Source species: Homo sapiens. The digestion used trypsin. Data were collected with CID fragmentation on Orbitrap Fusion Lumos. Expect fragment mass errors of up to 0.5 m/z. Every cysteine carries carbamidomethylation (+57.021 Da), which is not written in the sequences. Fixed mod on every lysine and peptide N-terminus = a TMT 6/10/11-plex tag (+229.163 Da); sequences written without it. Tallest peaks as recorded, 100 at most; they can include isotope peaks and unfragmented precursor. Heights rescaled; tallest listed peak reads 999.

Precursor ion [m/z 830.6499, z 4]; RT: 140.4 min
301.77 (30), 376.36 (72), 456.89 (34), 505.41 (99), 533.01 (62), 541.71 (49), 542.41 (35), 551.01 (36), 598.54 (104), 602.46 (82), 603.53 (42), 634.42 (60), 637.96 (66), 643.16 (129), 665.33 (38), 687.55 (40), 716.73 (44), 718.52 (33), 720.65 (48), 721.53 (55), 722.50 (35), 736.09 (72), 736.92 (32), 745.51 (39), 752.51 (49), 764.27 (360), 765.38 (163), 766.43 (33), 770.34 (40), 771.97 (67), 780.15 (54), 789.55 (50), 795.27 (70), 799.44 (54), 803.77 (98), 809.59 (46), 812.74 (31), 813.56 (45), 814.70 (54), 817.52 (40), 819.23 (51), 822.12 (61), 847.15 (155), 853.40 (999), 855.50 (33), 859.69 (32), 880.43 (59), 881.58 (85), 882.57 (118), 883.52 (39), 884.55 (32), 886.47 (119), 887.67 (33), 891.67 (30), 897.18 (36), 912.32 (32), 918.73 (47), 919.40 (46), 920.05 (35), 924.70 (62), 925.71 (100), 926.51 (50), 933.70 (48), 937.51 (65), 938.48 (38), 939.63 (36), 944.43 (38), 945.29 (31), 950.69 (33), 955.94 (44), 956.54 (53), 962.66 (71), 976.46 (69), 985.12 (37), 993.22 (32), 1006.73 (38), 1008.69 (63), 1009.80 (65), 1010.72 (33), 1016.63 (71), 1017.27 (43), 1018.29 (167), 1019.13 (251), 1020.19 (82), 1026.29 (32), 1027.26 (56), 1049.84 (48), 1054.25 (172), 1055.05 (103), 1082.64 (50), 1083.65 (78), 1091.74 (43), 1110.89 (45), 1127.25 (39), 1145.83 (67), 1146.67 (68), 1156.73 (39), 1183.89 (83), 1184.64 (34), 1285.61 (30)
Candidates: {"AEPPQCTSLAWSADGQTLFAGYTDNLVR with a sodium ion in place of a proton (+21.982 Da) (unlocalised)": 0.40}
Labelled peaks: y7 = 880.43; y8 = 937.51; y17 2+ = 925.71; y19 2+ = 1054.25; b5 = 752.51; b10 2+ = 643.16; y8 isotope = 938.48